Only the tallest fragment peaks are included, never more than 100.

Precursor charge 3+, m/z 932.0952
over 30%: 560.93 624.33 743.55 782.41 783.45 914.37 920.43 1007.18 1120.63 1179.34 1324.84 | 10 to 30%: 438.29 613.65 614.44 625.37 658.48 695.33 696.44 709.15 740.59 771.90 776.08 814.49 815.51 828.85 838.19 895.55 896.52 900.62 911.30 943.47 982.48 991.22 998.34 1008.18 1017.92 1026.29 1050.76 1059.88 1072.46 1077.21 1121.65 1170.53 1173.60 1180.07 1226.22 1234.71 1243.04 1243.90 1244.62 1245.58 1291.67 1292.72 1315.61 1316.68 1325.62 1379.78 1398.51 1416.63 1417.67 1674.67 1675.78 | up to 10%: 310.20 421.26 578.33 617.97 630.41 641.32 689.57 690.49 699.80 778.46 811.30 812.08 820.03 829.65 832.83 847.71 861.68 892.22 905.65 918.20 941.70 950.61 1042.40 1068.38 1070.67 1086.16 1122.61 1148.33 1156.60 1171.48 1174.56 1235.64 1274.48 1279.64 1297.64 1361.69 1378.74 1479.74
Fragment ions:
* 310.20 = y(2)
* 421.26 = y(3)-17
* 438.29 = y(3)
* 560.93 = y(9)^2
* 617.97 = y(10)^2
* 624.33 = y(4)
* 625.37 = y(4) M+1
* 630.41 = b(5)
* 658.48 = b(12)^2
* 695.33 = y(5)
* 696.44 = y(5) M+1
* 699.80 = b(13)-18^2
* 709.15 = b(13)^2
* 740.59 = y(13)^2
* 743.55 = b(14)-18^2 or b(6)
* 771.90 = b(15)-18^2
* 776.08 = y(14)^2
* 782.41 = y(6)
* 783.45 = y(6) M+1
* 814.49 = b(7)
* 828.85 = b(16)-18^2
* 838.19 = b(16)^2
* 895.55 = y(7)
* 943.47 = b(8)
* 950.61 = b(18)^2
* 991.22 = y(18)^2
* 1007.18 = b(19)^2
* 1050.76 = b(20)^2
* 1072.46 = b(9)
* 1077.21 = b(21)-18^2
* 1086.16 = b(21)^2
* 1120.63 = y(9)
* 1121.65 = y(9) M+1
* 1156.60 = y(21)^2
* 1173.60 = b(10)
* 1174.56 = b(10) M+1
* 1179.34 = b(22)^2
* 1234.71 = y(10)
* 1235.64 = y(10) M+1
* 1243.04 = b(23)^2
* 1244.62 = b(11)
* 1245.58 = b(11) M+1
* 1279.64 = y(23)-18^2
* 1291.67 = y(11)
* 1292.72 = y(11) M+1
* 1315.61 = b(12)
* 1316.68 = b(12) M+1
* 1324.84 = b(24)^2
* 1361.69 = y(12)-17
* 1378.74 = y(12)
* 1416.63 = b(13)
* 1417.67 = b(13) M+1
* 1479.74 = y(13)
* 1674.67 = b(16)
Top hit: MSTYM[+15.9949]LAEETAATSGNPQLSAWQYK, 0.65; alternatively M[+15.9949]STYMLAEETAATSGNPQLSAWQYK, 0.30

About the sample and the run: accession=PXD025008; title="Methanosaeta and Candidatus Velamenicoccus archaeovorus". Sample conditions: run type: fraction series; organism: Methanosaeta and Candidatus Velamenicoccus archaeovorus (enrichment culture); material: cells; medium: methanogenic medium with limonene as carbon source; extract: 10 000 S pellet (10kS cells); fraction: gel slice 01. The enzyme used for digestion was trypsin. Acquisition details: instrument LTQ Orbitrap Velos, fragmentation CID. The fragment scans are low resolution (about ±0.5 m/z).